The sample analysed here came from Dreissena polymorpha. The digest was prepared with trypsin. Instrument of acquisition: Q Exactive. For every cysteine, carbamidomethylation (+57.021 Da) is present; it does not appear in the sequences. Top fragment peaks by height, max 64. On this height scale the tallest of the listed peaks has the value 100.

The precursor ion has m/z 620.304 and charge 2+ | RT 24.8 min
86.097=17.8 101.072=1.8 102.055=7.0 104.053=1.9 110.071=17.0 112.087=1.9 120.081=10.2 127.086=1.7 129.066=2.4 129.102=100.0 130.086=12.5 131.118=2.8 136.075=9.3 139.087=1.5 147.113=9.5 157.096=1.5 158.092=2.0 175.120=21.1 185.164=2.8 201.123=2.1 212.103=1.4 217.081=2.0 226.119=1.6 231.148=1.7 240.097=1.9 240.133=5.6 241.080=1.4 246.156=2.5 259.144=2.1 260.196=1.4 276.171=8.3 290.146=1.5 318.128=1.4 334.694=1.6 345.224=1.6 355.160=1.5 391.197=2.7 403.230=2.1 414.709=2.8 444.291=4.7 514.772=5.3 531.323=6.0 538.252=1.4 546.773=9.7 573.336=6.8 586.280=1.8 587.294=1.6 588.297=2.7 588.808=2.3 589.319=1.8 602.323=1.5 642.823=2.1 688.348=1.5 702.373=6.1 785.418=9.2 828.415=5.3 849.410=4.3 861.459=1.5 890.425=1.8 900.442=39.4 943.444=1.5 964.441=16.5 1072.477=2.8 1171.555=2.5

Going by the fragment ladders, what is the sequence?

With m/z 620.304 and charge 2+, the precursor has a neutral mass of 1238.593 Da.

The y series is read from the C-terminus and starts from water plus a proton (19.018):
y1 175.120: +156.102 = R
y2 246.156: +71.036 = A
y3 345.224: +99.068 = V
y4 444.291: +99.067 = V
y5 573.336: +129.045 = E
y6 702.373: +129.037 = E
y7 849.410: +147.037 = M(+15.99)
y8 964.441: +115.031 = D
MH+ minus the last y ion: 275.16 = a gap, perhaps F + K

b series, N-terminal end first, starting from the mass of a proton (1.007):
b2 276.171: +275.164 = a gap, perhaps F + K
b3 391.197: +115.026 = D

These steps get as far as {275.164}DM(ox)EEVVAR, leaving the gaps open.

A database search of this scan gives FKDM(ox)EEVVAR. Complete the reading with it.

275.164 Da is FK, whose residues add up to 275.163.
Its calculated mass is 1238.597 Da, and the precursor gives 1238.593.

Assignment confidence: very strong
Labelled peaks:
  102.06 immonium E
  104.05 immonium M
  112.09 immonium R-NH3
  120.08 immonium F
  158.09 y1-NH3+
  175.12 y1+
  246.16 y2+
  259.14 b2-NH3+
  276.17 b2+
  345.22 y3+
  391.20 b3+
  444.29 y4+
  514.77 y9-CH4SO++
  538.25 y9-NH3++
  546.77 y9++
  573.34 y5+
  702.37 y6+
  785.42 y7-CH4SO+
  849.41 y7+
  900.44 y8-CH4SO+
  964.44 y8+